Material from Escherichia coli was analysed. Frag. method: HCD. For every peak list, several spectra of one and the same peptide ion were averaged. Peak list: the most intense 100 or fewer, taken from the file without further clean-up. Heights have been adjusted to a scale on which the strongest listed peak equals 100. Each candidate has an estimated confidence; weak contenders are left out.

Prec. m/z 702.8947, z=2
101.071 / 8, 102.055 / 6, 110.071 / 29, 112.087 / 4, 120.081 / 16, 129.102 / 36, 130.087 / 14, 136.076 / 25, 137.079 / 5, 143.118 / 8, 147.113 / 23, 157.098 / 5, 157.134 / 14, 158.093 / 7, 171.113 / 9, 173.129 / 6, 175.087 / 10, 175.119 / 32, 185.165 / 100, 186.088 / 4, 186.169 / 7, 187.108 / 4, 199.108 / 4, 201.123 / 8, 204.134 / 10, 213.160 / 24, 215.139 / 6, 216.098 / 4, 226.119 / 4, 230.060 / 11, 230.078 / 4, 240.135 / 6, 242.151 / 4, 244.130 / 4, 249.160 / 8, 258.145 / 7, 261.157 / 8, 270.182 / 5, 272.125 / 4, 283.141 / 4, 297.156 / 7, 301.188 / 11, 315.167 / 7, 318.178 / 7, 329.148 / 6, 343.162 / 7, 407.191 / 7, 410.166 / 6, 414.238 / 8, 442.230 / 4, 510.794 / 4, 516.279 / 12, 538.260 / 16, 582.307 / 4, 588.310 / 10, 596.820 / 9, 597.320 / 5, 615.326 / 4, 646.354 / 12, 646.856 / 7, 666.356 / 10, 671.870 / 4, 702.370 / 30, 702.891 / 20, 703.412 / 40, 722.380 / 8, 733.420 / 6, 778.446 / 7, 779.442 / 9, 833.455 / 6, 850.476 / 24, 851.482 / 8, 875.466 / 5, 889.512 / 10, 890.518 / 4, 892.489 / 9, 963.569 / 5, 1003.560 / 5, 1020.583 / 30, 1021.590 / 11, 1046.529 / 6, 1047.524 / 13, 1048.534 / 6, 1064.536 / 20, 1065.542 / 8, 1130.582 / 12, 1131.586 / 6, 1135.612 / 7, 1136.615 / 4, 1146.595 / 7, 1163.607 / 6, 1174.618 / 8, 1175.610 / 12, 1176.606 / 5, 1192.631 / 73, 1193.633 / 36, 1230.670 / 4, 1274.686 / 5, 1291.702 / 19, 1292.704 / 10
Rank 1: IVGDGIAIKPTGNK and a sodium ion in place of a proton (+21.982 Da), position not fixed by the fragments (confident)
Taxon: Escherichia coli
Fragment assignments: 185.165 (a2), 1192.631 (y12), 129.102 (internal VG-CO), 1193.633 (y12 iso1), 1020.583 (y10), 850.476 (y8), 213.160 (b2), 702.891 (parent²⁺), 1291.702 (y13), 538.260 (y5), 646.354 (y13²⁺), 1175.610 (y12-NH3), 1021.590 (y10 iso1), 1292.704 (y13 iso1), 588.310 (y12-NH3²⁺), 666.356 (y6), 779.442 (y7), 171.113 (internal GI), 596.820 (y12²⁺), 1174.618 (y12-H2O), 851.482 (y8 iso1), 143.118 (internal GI-CO), 414.238 (a5), 1135.612 (y11), 186.169 (a2 iso1), 646.856 (y13²⁺ iso1), 343.162 (internal GDGI), 833.455 (y8-NH3), 329.148 (internal VGDG), 157.098 (internal VG), 1003.560 (y10-NH3), 270.182 (b3), 1176.606 (y12-NH3 iso1), 597.320 (y12²⁺ iso1), 963.569 (y9), 242.151 (internal GIA), 510.794 (y10²⁺), 1136.615 (y11 iso1), 272.125 (internal VGD), 199.108 (internal PT), 442.230 (b5), 230.078 (internal GDG), 283.141 (y2)